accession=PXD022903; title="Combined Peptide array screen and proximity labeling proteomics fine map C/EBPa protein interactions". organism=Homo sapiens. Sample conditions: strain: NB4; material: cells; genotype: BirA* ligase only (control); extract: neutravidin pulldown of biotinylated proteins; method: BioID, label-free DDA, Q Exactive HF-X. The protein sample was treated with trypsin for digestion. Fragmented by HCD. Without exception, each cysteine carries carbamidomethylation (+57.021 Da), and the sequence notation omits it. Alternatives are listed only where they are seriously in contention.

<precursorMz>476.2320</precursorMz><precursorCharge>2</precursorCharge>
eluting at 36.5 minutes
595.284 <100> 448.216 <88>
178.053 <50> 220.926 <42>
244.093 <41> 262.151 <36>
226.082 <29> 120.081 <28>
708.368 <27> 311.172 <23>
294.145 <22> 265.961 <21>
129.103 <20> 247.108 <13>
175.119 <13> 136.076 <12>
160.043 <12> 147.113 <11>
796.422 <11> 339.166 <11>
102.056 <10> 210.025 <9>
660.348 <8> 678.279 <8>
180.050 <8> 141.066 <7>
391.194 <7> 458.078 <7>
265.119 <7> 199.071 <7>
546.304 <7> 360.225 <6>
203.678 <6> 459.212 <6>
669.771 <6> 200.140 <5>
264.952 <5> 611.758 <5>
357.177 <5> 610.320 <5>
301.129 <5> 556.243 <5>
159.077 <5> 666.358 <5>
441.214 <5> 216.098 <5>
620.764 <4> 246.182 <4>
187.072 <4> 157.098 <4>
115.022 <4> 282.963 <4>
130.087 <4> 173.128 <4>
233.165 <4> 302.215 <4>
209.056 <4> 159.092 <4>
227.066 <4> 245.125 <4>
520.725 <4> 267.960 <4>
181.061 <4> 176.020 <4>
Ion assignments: 595.284 (y5), 448.216 (y4), 244.093 (b2), 262.151 (y2), 226.082 (b2-H2O), 120.081 (imm F), 708.368 (y6), 175.119 (y1), 339.166 (b3-H2O), 102.056 (a1), 391.194 (y3), 357.177 (b3), 159.077 (internal GE-CO), 216.098 (a2), 187.072 (internal GE), 227.066 (b2-NH3), 245.125 (y2-NH3)
Candidate: ENIFGESR
Conf.: very strong
PTMs: none; Chemical formula: C40H62N12O15; Monoisotopic mass: 950.4458 Da; Precursor error: +3.9 ppm; Matched intensity: 49%; Protein: Protein kinase C delta type (PRKCD, Q05655); Taxon: Homo sapiens; Neutral mass: 950.449 Da